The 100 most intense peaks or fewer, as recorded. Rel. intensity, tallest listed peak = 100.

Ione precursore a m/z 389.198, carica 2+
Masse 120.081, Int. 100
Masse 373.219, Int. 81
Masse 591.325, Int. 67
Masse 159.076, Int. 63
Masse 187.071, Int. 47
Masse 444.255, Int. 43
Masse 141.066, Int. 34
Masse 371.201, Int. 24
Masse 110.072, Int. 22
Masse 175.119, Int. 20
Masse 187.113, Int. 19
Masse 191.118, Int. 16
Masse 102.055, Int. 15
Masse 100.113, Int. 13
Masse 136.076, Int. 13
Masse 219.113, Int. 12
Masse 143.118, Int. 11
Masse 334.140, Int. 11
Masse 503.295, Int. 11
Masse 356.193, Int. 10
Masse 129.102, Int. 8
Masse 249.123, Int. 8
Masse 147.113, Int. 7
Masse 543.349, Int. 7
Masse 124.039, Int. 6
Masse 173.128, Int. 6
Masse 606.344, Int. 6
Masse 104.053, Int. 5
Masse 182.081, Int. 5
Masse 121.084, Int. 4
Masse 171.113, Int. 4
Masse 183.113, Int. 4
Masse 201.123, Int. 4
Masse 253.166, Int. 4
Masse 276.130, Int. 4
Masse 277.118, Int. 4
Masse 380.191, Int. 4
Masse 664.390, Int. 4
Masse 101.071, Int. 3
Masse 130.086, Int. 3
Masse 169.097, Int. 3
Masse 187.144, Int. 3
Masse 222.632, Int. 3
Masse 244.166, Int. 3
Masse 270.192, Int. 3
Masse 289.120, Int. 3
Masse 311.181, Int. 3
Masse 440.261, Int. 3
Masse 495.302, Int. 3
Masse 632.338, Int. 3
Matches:
  GEFAPTR: 85%
  none of these: 15%
Mods: none | Cleavages seen: 4 of 6 | Measured neutral mass: 776.381 Da | Termini: one end was not made by the enzyme | Order taken from the database: G1-E2, P5-T6
Peak assignments:
102.06 imm E
120.08 imm F
121.08 imm F iso1
159.08 a2
169.10 internal-AP
175.12 y1
187.07 b2
191.12 internal-FA-CO
219.11 internal-FA
222.63 y4++
249.12 internal-EF-CO
277.12 internal-EF
334.14 b3
356.19 y3-NH3
373.22 y3
380.19 precursor-H2O++
444.26 y4
591.33 y5

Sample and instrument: Digest: trypsin. The peptides were measured on Q Exactive.